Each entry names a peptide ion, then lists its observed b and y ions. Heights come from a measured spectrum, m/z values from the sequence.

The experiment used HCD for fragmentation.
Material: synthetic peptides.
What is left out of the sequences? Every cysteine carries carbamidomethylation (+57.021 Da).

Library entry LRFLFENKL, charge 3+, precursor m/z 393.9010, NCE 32
(132.102;39) = y1
(260.197;31) = y2
(270.192;76) = b2
(325.679;3) = y5^2
(339.210;8) = b5^2
(374.240;20) = y3
(417.261;86) = b3
(503.282;18) = y4
(530.345;100) = b4
(677.413;11) = b5

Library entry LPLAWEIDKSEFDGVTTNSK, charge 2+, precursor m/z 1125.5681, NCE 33
(211.144;76) = b2
(234.145;28) = y2
(324.228;40) = b3
(348.188;48) = y3
(395.265;68) = b4
(449.235;53) = y4
(550.283;98) = y5
(581.345;32) = b5
(706.373;100) = y7
(710.387;87) = b6
(821.400;32) = y8
(823.471;30) = b7
(928.439;15) = y16^2
(938.498;31) = b8
(963.958;28) = y17^2
(968.468;40) = y9
(1069.026;36) = y19^2
(1097.511;14) = y10
(1184.543;50) = y11
(1312.638;53) = y12
(1427.665;40) = y13
(1540.749;24) = y14
(1669.792;13) = y15

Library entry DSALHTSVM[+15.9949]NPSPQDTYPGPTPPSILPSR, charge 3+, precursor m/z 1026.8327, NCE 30
(175.119;5) = y1
(274.103;1) = b3
(359.204;16) = y3
(385.232;2) = y7^2
(433.758;34) = y8^2
(472.288;8) = y4
(524.246;5) = b5
(532.809;3) = y10^2
(561.319;2) = y11^2
(585.372;2) = y5
(609.846;37) = y12^2
(625.294;6) = b6
(672.404;1) = y6
(712.326;3) = b7
(741.338;3) = b14^2
(769.457;8) = y7
(811.394;6) = b8
(866.509;36) = y8
(911.970;3) = y17^2
(958.430;10) = b9
(967.557;2) = y9
(1064.610;12) = y10
(1072.473;17) = b10
(1121.631;9) = y11
(1218.684;100) = y12
(1256.558;18) = b12
(1381.747;4) = y13
(1482.795;3) = y14
(1822.933;2) = y17
(1860.807;3) = b17

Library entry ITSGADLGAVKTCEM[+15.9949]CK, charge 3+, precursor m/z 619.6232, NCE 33
(147.113;9) = y1
(215.139;52) = b2
(307.143;26) = y2
(454.179;13) = y3
(486.701;7) = y7^2
(536.235;6) = y8^2
(545.257;4) = b6
(571.754;5) = y9^2
(583.221;7) = y4
(600.265;39) = y10^2
(656.807;43) = y11^2
(714.320;25) = y12^2
(743.252;19) = y5
(749.839;11) = y13^2
(778.349;37) = y14^2
(821.865;100) = y15^2
(844.300;47) = y6
(872.389;59) = y16^2
(972.395;43) = y7
(1071.463;25) = y8
(1142.500;13) = y9
(1199.522;44) = y10
(1312.606;8) = y11
(1427.633;4) = y12